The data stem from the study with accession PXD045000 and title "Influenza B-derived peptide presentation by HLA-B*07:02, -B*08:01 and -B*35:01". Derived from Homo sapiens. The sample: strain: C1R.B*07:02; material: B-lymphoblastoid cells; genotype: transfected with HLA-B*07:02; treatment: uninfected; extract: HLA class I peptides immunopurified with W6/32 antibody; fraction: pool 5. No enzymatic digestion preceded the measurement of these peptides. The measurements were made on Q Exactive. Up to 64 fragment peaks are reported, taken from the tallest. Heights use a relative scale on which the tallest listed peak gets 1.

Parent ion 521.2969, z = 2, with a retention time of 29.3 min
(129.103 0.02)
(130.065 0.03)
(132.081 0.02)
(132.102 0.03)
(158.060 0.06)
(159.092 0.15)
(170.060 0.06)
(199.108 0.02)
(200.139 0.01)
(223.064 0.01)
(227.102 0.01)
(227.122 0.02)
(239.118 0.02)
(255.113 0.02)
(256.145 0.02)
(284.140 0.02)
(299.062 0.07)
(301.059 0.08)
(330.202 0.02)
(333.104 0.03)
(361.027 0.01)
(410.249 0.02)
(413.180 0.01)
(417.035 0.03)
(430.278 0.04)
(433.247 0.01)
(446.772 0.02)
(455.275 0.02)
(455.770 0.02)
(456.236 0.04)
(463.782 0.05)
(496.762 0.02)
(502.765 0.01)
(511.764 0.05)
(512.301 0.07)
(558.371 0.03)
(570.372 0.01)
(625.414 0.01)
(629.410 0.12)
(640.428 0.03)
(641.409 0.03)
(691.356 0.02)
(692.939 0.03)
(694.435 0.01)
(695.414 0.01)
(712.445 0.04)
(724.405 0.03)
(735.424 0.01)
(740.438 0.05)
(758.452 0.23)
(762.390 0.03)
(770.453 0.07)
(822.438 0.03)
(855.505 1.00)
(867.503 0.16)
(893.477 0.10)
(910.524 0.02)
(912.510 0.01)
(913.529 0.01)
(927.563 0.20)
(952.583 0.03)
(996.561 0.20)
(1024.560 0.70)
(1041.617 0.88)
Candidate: WPEAKRAAL
P(correct): 0.99
PTMs: none; Theoretical neutral mass: 1040.5767 Da; Precursor mass error: +2.4 ppm; Explained intensity: 32%; Bonds covered: 6 of 8; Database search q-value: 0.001; Protein: Scaffold attachment factor B1 (SAFB, Q15424); Taxon: Homo sapiens; Observed mass: 1040.579 Da
Identified fragments: y1 at 132.102, y4 at 430.278, y5 at 558.371, y6 at 629.410, y7 at 758.452, y8 at 855.505, b2 at 284.140, b3 at 413.180, y7-H2O at 740.438, a2 at 256.145, W immonium at 159.092